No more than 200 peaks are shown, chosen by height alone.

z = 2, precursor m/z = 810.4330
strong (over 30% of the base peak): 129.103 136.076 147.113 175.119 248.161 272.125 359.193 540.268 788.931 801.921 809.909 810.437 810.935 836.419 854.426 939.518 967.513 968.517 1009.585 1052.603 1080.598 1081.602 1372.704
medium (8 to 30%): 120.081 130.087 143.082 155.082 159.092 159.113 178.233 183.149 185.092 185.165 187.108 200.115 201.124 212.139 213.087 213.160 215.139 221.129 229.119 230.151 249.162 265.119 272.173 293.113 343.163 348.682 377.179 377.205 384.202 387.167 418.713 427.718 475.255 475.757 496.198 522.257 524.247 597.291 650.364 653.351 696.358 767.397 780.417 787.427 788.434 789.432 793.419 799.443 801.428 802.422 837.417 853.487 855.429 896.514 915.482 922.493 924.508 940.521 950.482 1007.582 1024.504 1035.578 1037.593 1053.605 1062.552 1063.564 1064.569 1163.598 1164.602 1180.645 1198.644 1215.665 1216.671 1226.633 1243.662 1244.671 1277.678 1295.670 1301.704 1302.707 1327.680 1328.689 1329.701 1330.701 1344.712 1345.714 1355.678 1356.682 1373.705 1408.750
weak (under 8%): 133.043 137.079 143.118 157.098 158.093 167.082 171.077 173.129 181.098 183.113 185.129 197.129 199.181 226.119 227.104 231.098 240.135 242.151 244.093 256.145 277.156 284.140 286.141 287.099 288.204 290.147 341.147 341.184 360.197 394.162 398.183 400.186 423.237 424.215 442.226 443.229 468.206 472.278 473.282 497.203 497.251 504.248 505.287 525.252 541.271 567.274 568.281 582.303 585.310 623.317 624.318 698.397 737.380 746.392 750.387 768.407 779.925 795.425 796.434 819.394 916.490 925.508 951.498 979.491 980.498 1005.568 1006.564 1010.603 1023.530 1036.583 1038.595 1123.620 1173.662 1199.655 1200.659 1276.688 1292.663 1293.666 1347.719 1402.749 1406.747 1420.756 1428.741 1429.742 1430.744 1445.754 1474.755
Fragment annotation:
248.161,y2
967.513,b8
136.076,Imm-Y
1080.598,b9
810.437,parent(2+)
129.103,y1-H2O
1052.603,a9
147.113,y1
540.268,y4
854.426,b7
359.193,y3-H2O
836.419,b7-H2O
810.935,parent(2+)+i
968.517,b8+i
801.921,parent-NH3(2+)
939.518,a8
1081.602,b9+i
1372.704,b11
200.115,b1
230.151,y2-H2O
130.087,y1-NH3
1344.712,a11
1063.564,b9-NH3
1053.605,a9+i
293.113,YE internal
1215.665,a10
159.092,Imm-W
924.508,y8
1243.662,b10
802.422,parent-NH3(2+)+i
418.713,b7-H2O(2+)
1355.678,b11-NH3
837.417,b7-H2O+i
1373.705,b11+i
201.124,SL internal
950.482,b8-NH3
597.291,b4
213.087,ET-H2O internal
767.397,b6
475.255,b8-H2O(2+)
1356.682,b11-NH3+i
940.521,a8+i
377.205,y3
1064.569,b9-NH3+i
1345.714,a11+i
696.358,b5
653.351,y5
384.202,b6(2+)
1244.671,b10+i
249.162,IY-CO internal
1216.671,a10+i
855.429,b7+i
475.757,b8-H2O(2+)+i
801.428,parent-H2O(2+)
427.718,b7(2+)
265.119,YE-CO internal
1226.633,b10-NH3
522.257,y4-H2O
1402.749,y12-H2O
1005.568,y9-H2O
183.113,SL-H2O internal
277.156,IY internal
398.183,PWN internal
1006.564,y9-H2O+i
541.271,y4+i
173.129,SL-CO internal
137.079,Imm-Y+i
394.162,YET internal
284.140,PW internal
497.251,PWNV internal
925.508,y8+i
1420.756,y12
231.098,ET internal
737.380,b12(2+)
256.145,PW-CO internal
360.197,y3-H2O+i
Possible sequences:
1. [+43.0058]-RPWNVASLIYETK (confidence 70%)

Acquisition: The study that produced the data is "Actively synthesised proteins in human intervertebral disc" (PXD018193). The specimen is from Homo sapiens. The sample: material: nucleus pulposus; treatment: ex vivo explant culture with heavy arginine and lysine in hypoxia (1% oxygen); time: 7 days; medium: arginine- and lysine-free alpha-MEM with 10% dialysed FBS, Arg6 and Lys4. Proteins were cut into peptides with trypsin. MS2 spectra: HCD, acquired on Orbitrap Fusion Lumos.